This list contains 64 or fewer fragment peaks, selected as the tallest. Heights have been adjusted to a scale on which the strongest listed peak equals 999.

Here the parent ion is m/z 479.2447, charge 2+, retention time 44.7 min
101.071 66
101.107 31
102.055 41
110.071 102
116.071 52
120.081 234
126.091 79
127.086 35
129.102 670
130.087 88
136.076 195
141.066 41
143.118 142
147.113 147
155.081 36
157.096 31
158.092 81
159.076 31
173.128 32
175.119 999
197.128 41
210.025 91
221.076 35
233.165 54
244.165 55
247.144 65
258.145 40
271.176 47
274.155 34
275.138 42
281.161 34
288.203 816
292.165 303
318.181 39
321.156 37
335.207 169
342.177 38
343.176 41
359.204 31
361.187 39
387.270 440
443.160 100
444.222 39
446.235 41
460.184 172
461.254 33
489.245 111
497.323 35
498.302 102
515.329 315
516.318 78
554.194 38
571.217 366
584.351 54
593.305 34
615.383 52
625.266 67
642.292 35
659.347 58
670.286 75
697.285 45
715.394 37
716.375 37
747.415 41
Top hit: KYC(+47.98)QVIR
Match probability: 0.90
Modifications: trioxidation on C3
Monoisotopic mass: 956.4750 Da
Precursor mass error: -0.1 ppm
Share of listed intensity explained: 54%
Interpreted peaks: immonium Q 101.071, a1 101.107, immonium Y 136.076, y1-NH3 158.092, y1 175.119, y2-NH3 271.176, b2-H2O 274.155, b2-NH3 275.138, y2 288.203, b2 292.165, y3 387.270, b3 443.160, y4-NH3 498.302, y4 515.329, b4-NH3 554.194, b4 571.217, a5 642.292, b5 670.286

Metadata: Species sampled: Mus musculus. Sample conditions: genotype: wild type; material: bladder; extract: integral membrane fraction (carbonate-extracted); time: adult. Digest: trypsin.